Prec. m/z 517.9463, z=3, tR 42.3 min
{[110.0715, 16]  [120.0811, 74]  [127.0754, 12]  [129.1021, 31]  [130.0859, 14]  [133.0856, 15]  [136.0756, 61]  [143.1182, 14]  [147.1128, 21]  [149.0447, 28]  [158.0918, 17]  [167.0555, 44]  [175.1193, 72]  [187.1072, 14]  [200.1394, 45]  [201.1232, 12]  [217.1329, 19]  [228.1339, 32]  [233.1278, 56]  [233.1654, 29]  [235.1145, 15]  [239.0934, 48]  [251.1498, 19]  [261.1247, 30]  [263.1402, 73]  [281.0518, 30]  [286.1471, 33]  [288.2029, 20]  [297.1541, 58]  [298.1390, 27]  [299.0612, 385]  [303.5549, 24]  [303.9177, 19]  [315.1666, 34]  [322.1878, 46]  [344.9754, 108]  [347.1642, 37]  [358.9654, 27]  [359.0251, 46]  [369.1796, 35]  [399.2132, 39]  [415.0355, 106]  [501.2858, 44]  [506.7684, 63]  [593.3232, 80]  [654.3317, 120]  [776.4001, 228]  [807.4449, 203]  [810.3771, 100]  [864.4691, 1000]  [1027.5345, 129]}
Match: LNSLPYPLGLHGDR (prob. 0.99)
Calculated mass: 1550.8205 Da
Intensity explained: 46%
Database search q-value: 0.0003
From protein: Uncharacterized protein (CHLRE_01g038850v5, A0A2K3E781)
Protein's organism: Chlamydomonas reinhardtii
Residues whose order the peaks leave open: L1-N2, L4-P5, P7-L8, G9-H11, G12-D13
Assigned peaks:
- 110.07: imm H
- 136.08: imm Y
- 158.09: y1-NH3
- 175.12: y1
- 200.14: a2
- 201.12: internal SL
- 228.13: b2
- 233.13: internal PY-CO
- 251.15: internal LH
- 261.12: internal PY
- 297.15: b3-H2O
- 298.14: b3-NH3
- 315.17: b3
- 347.16: y3
- 654.33: y6
- 864.47: y8
- 1027.53: y9

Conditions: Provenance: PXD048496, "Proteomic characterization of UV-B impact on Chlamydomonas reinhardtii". Source species: Chlamydomonas reinhardtii. Sample conditions: material: cells, membrane-enriched pellet; treatment: control (UV-B blocked); time: 16 h; medium: High Salt Medium. Digestion: trypsin. What were the spectra measured on? Q Exactive HF.